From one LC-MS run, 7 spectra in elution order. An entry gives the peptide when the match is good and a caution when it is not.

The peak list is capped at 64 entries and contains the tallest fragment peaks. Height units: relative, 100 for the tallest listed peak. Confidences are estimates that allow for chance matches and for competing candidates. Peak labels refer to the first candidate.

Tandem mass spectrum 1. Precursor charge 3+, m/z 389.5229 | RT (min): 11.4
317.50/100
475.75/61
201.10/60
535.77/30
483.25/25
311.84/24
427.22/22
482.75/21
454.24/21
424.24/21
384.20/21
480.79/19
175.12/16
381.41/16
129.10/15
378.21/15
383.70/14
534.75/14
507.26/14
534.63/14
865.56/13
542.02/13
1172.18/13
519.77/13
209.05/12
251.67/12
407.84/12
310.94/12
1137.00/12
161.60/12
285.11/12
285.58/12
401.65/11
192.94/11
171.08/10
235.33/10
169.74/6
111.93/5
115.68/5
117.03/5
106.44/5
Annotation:
- 175.12: y(1)
- 317.50: y(8)^3
- 383.70: y(6)^2
- 427.22: y(7)^2
- 475.75: y(8)^2
Peptide matches:
- ESPSRYQGSR | 90%
Residues the ladder does not order: E1-S2, R5-S9

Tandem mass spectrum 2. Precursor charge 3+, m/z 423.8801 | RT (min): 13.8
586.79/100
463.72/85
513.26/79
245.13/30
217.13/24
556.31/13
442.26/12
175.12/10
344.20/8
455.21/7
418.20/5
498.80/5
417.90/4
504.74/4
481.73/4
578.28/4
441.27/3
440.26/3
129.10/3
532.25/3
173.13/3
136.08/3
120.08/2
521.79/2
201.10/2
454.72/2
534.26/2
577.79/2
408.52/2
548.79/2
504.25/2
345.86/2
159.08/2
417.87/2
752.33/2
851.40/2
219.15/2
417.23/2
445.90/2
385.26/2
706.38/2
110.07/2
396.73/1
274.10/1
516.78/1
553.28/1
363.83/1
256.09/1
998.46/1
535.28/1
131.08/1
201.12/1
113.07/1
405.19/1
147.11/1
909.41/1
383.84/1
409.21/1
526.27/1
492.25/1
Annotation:
- 110.07: Imm-H
- 120.08: Imm-F
- 175.12: y(1)
- 217.13: a(2)
- 245.13: b(2)
- 344.20: b(3)
- 417.87: p-H2O^3
- 418.20: p-NH3^3
- 440.26: int. VPSR
- 454.72: y(7)-H2O^2
- 455.21: y(7)-NH3^2
- 463.72: y(7)^2
- 504.25: y(8)-H2O^2
- 504.74: y(8)-NH3^2
- 513.26: y(8)^2
- 577.79: y(9)-H2O^2
- 578.28: y(9)-NH3^2
- 586.79: y(9)^2
- 752.33: int. PSRC[Carbamidomethyl]NH
- 909.41: y(7)-NH3
Peptide matches:
- PFVPSRC[Carbamidomethyl]NHR | 90%
Residues the ladder does not order: P4-H9

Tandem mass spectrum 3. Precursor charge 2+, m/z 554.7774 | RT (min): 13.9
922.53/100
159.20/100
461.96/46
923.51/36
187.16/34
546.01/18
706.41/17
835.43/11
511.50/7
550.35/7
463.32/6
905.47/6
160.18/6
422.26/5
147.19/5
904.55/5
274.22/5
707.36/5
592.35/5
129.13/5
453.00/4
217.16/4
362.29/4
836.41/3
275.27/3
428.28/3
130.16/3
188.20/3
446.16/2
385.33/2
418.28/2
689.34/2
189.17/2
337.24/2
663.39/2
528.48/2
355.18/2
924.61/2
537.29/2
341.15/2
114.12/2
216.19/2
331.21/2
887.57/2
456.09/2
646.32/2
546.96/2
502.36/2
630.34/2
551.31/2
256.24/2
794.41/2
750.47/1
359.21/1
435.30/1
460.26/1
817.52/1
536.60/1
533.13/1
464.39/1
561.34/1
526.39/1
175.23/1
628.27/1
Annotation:
- 689.34: y(6)-NH3
- 835.43: y(7)
Peptide matches:
- SVSENETSKK | 60%

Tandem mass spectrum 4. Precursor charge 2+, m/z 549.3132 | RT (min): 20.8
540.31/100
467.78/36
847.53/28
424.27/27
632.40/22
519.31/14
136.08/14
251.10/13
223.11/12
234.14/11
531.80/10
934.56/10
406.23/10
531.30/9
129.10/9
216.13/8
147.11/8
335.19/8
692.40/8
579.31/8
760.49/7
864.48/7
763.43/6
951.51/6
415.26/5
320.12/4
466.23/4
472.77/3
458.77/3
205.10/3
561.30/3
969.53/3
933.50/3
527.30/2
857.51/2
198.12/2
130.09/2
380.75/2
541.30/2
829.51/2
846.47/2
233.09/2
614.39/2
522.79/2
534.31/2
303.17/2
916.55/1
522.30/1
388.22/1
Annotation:
- 129.10: y(1)-H2O
- 130.09: y(1)-NH3
- 136.08: Imm-Y
- 147.11: y(1)
- 216.13: y(2)-H2O
- 223.11: a(2)
- 233.09: b(2)-H2O
- 234.14: y(2)
- 251.10: b(2)
- 303.17: int. SSK
- 320.12: b(3)-H2O
- 335.19: y(3)
- 380.75: y(7)^2
- 388.22: y(4)-H2O
- 406.23: y(4)
- 415.26: y(8)-H2O^2
- 424.27: y(8)^2
- 458.77: y(9)-H2O^2
- 466.23: b(4)
- 467.78: y(9)^2
- 519.31: y(5)
- 540.31: p-H2O^2
- 561.30: b(5)-H2O
- 579.31: b(5)
- 614.39: y(6)-H2O
- 632.40: y(6)
- 692.40: b(6)
- 760.49: y(7)
- 763.43: b(7)
- 829.51: y(8)-H2O
- 846.47: b(8)-H2O
- 847.53: y(8)
- 864.48: b(8)
- 916.55: y(9)-H2O
- 933.50: b(9)-H2O
- 934.56: y(9)
- 951.51: b(9)
Peptide matches:
- YSSKLLATSK | 99%
Residues the ladder does not order: none

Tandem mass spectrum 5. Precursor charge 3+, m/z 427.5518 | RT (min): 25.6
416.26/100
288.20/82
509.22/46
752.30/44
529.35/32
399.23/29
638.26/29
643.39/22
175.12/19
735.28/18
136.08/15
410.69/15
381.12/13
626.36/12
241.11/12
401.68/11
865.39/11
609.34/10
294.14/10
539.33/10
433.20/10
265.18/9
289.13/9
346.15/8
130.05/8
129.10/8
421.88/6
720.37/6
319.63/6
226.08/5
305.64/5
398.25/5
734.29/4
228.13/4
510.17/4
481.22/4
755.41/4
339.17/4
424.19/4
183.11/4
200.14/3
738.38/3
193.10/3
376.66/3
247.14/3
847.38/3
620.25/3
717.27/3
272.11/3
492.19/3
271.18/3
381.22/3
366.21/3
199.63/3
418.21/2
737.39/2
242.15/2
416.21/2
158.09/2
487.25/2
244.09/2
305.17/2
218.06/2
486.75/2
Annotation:
- 136.08: Imm-Y
- 158.09: y(1)-NH3
- 175.12: y(1)
- 200.14: int. NL-CO
- 218.06: int. C[Carbamidomethyl]G
- 226.08: int. EN-H2O
- 228.13: int. NL
- 242.15: int. LQ
- 244.09: int. EN
- 265.18: y(4)^2
- 271.18: y(2)-NH3
- 272.11: b(2)-NH3
- 288.20: y(2)
- 289.13: b(2)
- 319.63: b(5)^2
- 346.15: b(3)
- 376.66: b(6)^2
- 381.12: int. C[Carbamidomethyl]GY
- 398.25: y(3)-H2O
- 399.23: y(3)-NH3
- 416.26: y(3)
- 421.88: p-NH3^3
- 424.19: b(7)-H2O^2
- 433.20: b(7)^2
- 481.22: a(4)
- 492.19: b(4)-NH3
- 509.22: b(4)
- 510.17: int. C[Carbamidomethyl]GYE
- 529.35: y(4)
- 620.25: b(5)-H2O
- 626.36: y(5)-NH3
- 638.26: b(5)
- 643.39: y(5)
- 734.29: b(6)-H2O
- 735.28: b(6)-NH3
- 752.30: b(6)
- 755.41: y(6)-NH3
- 847.38: b(7)-H2O
- 865.39: b(7)
Peptide matches:
- KC[Carbamidomethyl]GYENLQLR | 99%
Residues the ladder does not order: K1-C2

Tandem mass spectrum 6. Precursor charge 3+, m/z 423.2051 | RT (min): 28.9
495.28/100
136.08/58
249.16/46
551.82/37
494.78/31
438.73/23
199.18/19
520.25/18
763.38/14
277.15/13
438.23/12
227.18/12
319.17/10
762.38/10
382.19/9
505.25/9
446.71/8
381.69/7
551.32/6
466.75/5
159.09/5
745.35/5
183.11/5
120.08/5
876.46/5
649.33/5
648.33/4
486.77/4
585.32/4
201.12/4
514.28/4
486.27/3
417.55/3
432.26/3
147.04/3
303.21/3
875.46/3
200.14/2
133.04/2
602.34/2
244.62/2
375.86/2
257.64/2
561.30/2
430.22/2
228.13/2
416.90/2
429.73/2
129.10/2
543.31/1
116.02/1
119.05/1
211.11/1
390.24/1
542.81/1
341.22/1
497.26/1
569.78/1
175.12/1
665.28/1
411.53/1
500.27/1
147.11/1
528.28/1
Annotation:
- 120.08: Imm-F
- 133.04: Imm-C(cam)
- 159.09: Imm-W
- 175.12: y(1)
- 201.12: a(2)
- 211.11: b(2)-H2O
- 244.62: y(4)-NH3^2
- 257.64: b(4)-H2O^2
- 319.17: y(3)
- 446.71: y(7)^2
- 505.25: y(4)
- 514.28: b(4)-H2O
- 520.25: y(8)^2
- 569.78: y(9)^2
- 585.32: b(5)-H2O
- 665.28: y(5)
- 745.35: b(6)-H2O
Peptide matches:
- EVFRAC[Carbamidomethyl]WGSR | 90%
Residues the ladder does not order: R4-A5, G8-S9

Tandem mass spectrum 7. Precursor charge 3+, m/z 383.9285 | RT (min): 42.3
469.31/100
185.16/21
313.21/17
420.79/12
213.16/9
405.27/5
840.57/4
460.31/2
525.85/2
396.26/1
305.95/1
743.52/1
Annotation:
- 185.16: a(2)
- 213.16: b(2)
- 313.21: y(8)^3
- 420.79: y(7)^2
- 460.31: y(8)-H2O^2
- 469.31: y(8)^2
- 525.85: y(9)^2
- 743.52: y(6)
- 840.57: y(7)
Peptide matches:
- VLPPLTRILK | 90%
Residues the ladder does not order: L5-K10

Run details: Sample conditions: run type: standard. Fragmentation: HCD. The sample consists of synthetic peptides.